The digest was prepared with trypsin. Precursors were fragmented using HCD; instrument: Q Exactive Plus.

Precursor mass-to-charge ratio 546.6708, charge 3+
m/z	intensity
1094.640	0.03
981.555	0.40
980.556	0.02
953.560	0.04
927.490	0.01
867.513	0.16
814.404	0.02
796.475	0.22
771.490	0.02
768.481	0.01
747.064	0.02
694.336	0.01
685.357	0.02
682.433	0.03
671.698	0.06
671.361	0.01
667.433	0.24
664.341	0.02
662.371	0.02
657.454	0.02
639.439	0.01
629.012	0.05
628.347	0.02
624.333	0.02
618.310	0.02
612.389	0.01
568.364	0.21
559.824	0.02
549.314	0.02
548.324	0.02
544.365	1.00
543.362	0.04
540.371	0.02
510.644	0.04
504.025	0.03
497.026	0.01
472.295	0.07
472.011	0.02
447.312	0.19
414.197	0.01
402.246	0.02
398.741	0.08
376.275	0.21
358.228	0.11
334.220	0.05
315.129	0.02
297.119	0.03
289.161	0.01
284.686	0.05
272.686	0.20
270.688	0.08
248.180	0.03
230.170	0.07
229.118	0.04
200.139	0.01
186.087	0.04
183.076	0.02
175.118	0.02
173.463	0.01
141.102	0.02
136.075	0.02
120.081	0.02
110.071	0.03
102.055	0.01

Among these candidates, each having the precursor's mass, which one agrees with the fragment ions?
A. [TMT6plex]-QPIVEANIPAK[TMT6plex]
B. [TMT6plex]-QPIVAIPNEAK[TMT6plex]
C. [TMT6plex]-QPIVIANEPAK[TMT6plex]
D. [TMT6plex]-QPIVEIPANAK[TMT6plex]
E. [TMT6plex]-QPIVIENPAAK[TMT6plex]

Answer: A

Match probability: 99%
Fragment annotation: 544.365 is y3; 981.555 is b7; 667.433 is b4; 796.475 is b5; 568.364 is b3; 376.275 is y1; 272.686 is y3++; 447.312 is y2; 867.513 is b6; 358.228 is b1; 230.170 is intact tag; 953.560 is y7-H2O; 229.118 is internal VE; 186.087 is internal AN; 1094.640 is b8; 297.119 is internal EAN-H2O; 540.371 is a3; 315.129 is internal EAN; 657.454 is y4; 771.490 is y5; 624.333 is internal PIVEAN; 639.439 is y4-H2O; 102.055 is imm E; 414.197 is internal VEAN; 768.481 is a5
Probable second peptide in the scan: [TMT6plex]-ELPIIGHEHLEGPVEQR (4+), giving 175.118 is y1; 472.295 is b2; 682.433 is b4; 685.357 is y6; 814.404 is y7; 927.490 is y8